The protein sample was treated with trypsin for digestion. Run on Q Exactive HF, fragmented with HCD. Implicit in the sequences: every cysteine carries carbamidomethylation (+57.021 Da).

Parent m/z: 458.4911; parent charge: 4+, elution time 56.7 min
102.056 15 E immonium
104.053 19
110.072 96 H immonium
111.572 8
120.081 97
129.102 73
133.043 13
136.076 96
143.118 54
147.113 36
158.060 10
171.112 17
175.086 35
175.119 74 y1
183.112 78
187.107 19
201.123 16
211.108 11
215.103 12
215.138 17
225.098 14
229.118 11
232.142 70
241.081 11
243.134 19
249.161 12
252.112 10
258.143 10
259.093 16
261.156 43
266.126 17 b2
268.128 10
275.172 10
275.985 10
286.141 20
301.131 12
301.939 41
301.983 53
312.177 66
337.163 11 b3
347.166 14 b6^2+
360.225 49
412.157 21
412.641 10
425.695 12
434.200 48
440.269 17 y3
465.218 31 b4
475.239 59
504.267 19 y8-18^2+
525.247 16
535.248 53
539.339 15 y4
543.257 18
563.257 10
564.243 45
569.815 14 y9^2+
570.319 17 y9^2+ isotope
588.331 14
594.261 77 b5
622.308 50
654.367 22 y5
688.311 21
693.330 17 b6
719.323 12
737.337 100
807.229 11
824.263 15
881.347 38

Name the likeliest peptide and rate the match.
HQAQEVLEELDVHKR - confident, 98%

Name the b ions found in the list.
b2, b3, b4, b5 and b6.

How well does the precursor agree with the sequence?
m/z calculated: 458.4919. Resulting error: -1.7 ppm.

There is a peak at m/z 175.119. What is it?
m/z 175.119 corresponds to y1, i.e. the last residue (R), charge 1+.